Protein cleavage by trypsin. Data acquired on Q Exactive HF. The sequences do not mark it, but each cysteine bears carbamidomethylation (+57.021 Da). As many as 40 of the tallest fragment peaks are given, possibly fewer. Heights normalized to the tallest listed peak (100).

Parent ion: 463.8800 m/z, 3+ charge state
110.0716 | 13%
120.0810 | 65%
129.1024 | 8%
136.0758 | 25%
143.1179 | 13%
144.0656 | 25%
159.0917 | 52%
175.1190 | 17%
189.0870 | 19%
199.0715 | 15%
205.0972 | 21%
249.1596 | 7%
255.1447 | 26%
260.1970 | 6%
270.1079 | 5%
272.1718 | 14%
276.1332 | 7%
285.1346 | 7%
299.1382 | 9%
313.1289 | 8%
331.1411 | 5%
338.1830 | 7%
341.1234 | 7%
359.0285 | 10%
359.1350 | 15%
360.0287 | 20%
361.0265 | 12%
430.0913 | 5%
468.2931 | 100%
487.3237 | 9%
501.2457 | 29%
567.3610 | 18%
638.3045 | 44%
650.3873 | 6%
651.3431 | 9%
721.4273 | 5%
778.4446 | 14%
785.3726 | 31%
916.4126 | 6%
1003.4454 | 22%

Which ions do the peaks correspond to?
mz,ion
175.12,y(1)
338.18,y(2)
501.25,y(3)
638.30,y(4)
785.37,y(5)
916.41,y(6)
1003.45,y(7)
199.07,b(2)-H2O
270.11,b(3)-H2O
189.09,a(2)
285.13,int(FH)
110.07,imm. H
120.08,imm. F
136.08,imm. Y

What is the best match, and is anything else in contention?
DTAVSMFHYYR (almost certain)

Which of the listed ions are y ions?
y1, y2, y3, y4, y5, y6 and y7.